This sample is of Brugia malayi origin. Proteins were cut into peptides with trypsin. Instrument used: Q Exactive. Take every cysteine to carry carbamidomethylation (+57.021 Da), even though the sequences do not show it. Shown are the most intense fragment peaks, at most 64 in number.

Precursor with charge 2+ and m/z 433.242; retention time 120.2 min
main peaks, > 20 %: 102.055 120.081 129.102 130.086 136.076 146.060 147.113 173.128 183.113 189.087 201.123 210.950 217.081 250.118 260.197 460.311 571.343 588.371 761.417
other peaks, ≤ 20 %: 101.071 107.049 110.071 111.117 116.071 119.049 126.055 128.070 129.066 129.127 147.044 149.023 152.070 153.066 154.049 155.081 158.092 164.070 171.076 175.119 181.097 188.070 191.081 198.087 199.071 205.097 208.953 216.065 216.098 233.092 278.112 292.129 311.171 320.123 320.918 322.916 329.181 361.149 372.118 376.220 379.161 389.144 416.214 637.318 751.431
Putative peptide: NYQSLIK (0.99)
Share of listed intensity explained: 43%
Bonds covered: 5 of 6
Observed mass: 864.469 Da
Order taken from the database: S4-L5
Explained peaks: 101.07 immonium Q, 129.10 y1-H2O, 130.09 y1-NH3, 136.08 immonium Y, 147.11 y1, 250.12 a2, 260.20 y2, 278.11 b2, 311.17 internal-QSL-H2O, 329.18 internal-QSL, 361.15 internal-YQS-H2O, 376.22 y6 2+, 379.16 internal-YQS, 389.14 b3-NH3, 460.31 y4, 571.34 y5-NH3, 588.37 y5, 751.43 y6